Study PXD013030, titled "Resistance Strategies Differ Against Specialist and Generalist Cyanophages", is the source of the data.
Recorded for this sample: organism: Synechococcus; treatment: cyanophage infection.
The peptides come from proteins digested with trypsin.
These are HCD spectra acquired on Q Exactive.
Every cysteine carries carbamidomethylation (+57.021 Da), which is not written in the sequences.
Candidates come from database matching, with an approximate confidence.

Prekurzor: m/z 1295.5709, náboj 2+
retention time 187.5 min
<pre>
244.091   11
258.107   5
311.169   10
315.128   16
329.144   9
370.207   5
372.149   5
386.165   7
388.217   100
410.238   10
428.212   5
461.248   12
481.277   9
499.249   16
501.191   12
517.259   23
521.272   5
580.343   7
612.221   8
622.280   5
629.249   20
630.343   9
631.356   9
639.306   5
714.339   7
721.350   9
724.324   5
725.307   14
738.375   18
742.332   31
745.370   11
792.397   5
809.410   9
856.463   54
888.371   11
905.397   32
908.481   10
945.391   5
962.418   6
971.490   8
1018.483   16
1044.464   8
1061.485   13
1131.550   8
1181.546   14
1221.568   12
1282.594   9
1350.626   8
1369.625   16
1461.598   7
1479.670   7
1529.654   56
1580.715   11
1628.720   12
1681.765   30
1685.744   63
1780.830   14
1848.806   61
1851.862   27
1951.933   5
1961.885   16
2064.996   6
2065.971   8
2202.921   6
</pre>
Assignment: NEAGEQIYGVCSTYLCDIEPGSK (almost certain, 99%)
Modifications: only the fixed ones; Calculated mass: 2589.1363 Da; Matched intensity: 66%; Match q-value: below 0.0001; Neutral mass: 2589.127 Da; Order not fixed by the main ion series: N1-E2, P20-K23
Annotation:
<pre>
244.091   11 [b2]
258.107   5 [internal EQ]
311.169   10 [none]
315.128   16 [b3]
329.144   9 [none]
370.207   5 [y4-H2O]
372.149   5 [b4]
386.165   7 [internal AGEQ]
388.217   100 [y4]
410.238   10 [none]
428.212   5 [internal GEQI]
461.248   12 [none]
481.277   9 [none]
499.249   16 [y5-H2O]
501.191   12 [b5]
517.259   23 [y5]
521.272   5 [none]
580.343   7 [none]
612.221   8 [b6-NH3]
622.280   5 [none]
629.249   20 [b6]
630.343   9 [y6]
631.356   9 [none]
639.306   5 [none]
714.339   7 [a7]
721.350   9 [none]
724.324   5 [b7-H2O]
725.307   14 [b7-NH3]
738.375   18 [none]
742.332   31 [b7]
745.370   11 [y7]
792.397   5 [none]
809.410   9 [none]
856.463   54 [none]
888.371   11 [b8-NH3]
905.397   32 [b8]
908.481   10 [none]
945.391   5 [b9-NH3]
962.418   6 [b9]
971.490   8 [none]
1018.483   16 [y9]
1044.464   8 [b10-NH3]
1061.485   13 [b10]
1131.550   8 [none]
1181.546   14 [y10]
1221.568   12 [none]
1282.594   9 [y11]
1350.626   8 [none]
1369.625   16 [y12]
1461.598   7 [none]
1479.670   7 [none]
1529.654   56 [y13]
1580.715   11 [none]
1628.720   12 [y14]
1681.765   30 [none]
1685.744   63 [b15]
1780.830   14 [none]
1848.806   61 [y16]
1851.862   27 [none]
1951.933   5 [none]
1961.885   16 [y17]
2064.996   6 [none]
2065.971   8 [none]
2202.921   6 [b19]
</pre>